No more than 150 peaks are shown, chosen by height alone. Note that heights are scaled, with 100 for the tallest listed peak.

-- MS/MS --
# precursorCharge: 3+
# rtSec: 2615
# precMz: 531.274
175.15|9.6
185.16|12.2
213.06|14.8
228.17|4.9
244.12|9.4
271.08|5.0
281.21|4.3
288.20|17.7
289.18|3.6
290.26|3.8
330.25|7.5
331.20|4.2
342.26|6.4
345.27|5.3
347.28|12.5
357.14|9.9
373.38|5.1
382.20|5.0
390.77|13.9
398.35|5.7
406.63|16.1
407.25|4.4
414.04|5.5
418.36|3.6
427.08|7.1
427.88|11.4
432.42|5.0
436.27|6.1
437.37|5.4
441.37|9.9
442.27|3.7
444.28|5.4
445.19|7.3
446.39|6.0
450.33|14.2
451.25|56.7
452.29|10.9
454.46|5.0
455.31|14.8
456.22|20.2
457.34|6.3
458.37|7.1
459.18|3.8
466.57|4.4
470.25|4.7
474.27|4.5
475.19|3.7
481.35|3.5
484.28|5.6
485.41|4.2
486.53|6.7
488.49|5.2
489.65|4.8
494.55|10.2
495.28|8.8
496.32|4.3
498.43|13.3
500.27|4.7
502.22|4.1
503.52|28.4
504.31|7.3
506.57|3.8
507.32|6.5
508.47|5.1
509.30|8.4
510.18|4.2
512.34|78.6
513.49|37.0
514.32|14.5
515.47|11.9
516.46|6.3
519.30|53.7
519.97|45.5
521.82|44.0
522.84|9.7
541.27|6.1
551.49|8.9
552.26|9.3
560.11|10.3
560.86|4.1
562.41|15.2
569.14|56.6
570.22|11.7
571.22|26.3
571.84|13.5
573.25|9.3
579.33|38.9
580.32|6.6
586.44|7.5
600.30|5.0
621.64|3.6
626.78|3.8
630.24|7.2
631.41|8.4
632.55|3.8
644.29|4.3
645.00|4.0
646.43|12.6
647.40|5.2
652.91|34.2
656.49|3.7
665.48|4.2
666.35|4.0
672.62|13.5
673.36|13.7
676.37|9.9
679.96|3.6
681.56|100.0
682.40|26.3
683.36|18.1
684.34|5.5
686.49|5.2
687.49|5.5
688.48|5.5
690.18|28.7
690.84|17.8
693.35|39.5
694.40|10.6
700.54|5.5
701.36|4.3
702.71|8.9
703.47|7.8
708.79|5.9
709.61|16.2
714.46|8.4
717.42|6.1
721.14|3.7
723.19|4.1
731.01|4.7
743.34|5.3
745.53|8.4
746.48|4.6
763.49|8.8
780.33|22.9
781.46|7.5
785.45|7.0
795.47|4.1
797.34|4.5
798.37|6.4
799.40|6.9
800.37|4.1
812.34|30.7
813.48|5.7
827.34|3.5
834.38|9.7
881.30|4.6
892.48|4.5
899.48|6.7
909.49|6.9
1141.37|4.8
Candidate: LVDQINESNQYIR (99%)
Elemental formula: C68H110N20O24
Calculated mass: 1590.8002 Da
Explained intensity: 39%
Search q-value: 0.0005
Precursor neutral mass: 1590.800 Da
Stretches of unproven order: L1-V2, D3-Q4
Peak identities:
* 175.15 = y(1)
* 185.16 = a(2)
* 213.06 = b(2)
* 288.20 = y(2)
* 347.28 = y(5) 2+
* 390.77 = y(6) 2+
* 406.63 = b(7) 2+
* 441.37 = b(8)-H2O 2+
* 450.33 = b(8) 2+
* 451.25 = y(3)
* 452.29 = y(3) M+1
* 455.31 = y(7) 2+
* 456.22 = b(4)
* 457.34 = b(4) M+1
* 498.43 = b(9)-H2O 2+
* 512.34 = y(8) 2+
* 552.26 = b(5)-NH3
* 569.14 = y(9) 2+
* 571.22 = b(10) 2+
* 579.33 = y(4)
* 580.32 = y(4) M+1
* 652.91 = b(11) 2+
* 676.37 = y(5)-NH3
* 690.18 = y(11) 2+
* 693.35 = y(5)
* 694.40 = y(5) M+1
* 709.61 = b(12) 2+
* 780.33 = y(6)
* 781.46 = y(6) M+1
* 812.34 = b(7)
* 813.48 = b(7) M+1
* 899.48 = b(8)
* 909.49 = y(7)

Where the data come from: For digestion, trypsin was used. The fragmentation method was CID, and the measurements were made on LTQ Orbitrap Velos. The fragment scans are low resolution (about ±0.5 m/z).